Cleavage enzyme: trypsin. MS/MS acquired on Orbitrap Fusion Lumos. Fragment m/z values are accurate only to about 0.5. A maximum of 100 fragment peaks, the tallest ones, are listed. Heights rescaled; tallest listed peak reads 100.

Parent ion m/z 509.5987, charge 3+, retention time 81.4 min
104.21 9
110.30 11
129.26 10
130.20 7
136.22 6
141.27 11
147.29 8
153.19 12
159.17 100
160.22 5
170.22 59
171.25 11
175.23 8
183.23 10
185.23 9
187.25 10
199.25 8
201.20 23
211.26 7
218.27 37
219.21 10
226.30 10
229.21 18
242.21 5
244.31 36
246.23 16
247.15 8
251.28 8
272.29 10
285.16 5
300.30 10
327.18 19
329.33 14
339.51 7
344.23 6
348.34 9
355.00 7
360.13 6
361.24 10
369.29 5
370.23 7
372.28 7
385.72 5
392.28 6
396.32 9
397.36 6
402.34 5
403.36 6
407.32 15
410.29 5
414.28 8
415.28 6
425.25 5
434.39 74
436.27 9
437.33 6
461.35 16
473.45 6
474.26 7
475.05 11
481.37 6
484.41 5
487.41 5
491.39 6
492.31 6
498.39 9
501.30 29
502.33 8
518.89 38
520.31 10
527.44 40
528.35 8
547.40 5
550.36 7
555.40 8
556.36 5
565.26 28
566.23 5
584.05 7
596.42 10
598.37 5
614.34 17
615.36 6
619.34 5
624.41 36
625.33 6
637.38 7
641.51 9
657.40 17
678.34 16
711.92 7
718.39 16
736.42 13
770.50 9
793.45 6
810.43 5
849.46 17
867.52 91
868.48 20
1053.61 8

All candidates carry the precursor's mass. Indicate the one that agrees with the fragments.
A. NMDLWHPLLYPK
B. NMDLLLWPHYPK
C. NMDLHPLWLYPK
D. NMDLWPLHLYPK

Candidate D, NMDLWPLHLYPK. The matched b and y ions number 13 for A, 12 for B, 13 for C and 17 for D.

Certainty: very high, 99%
Annotated peaks:
104.21 → immonium M
110.30 → immonium H
129.26 → y1-18
136.22 → immonium Y
147.29 → y1
159.17 → immonium W
218.27 → a2
226.30 → y2-18
229.21 → b2-17
244.31 → y2
246.23 → b2
329.33 → y5^2
344.23 → b3-17
361.24 → b3
407.32 → y3
434.39 → y7^2
474.26 → b4
520.31 → y4
527.44 → y8^2
584.05 → y9^2
641.51 → y10^2
657.40 → y5
770.50 → y6
867.52 → y7
868.48 → y7+i
1053.61 → y8